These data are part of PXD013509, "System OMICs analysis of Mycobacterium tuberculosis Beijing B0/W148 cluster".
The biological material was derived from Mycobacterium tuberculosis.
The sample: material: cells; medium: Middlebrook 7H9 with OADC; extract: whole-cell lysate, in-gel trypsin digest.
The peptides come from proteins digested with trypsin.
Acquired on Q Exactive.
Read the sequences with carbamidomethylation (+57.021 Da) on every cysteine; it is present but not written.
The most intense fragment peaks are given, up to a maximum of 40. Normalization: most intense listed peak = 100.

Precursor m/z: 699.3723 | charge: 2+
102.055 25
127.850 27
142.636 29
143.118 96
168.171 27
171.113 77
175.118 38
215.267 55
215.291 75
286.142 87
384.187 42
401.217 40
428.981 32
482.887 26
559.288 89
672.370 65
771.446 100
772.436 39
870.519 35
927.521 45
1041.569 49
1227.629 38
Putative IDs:
#1 AVDANGVVLGTPER: very strong, 99%
PTMs: none
Elemental formula: C59H100N18O21
Error: -0.7 ppm
Explained intensity: 73%
Bond coverage: 10 of 13
Protein: 2-C-methyl-D-erythritol 4-phosphate cytidylyltransferase (ispD, P9WKG9)
Order not shown by the fragments: A1-V2, G10-T11, P12-E13
Peak annotations:
175.118,y(1)
401.217,y(3)
559.288,y(5)
672.370,y(6)
771.446,y(7)
870.519,y(8)
927.521,y(9)
1041.569,y(10)
1227.629,y(12)
171.113,b(2)
286.142,b(3)
384.187,y(3)-NH3
143.118,a(2)
102.055,immonium E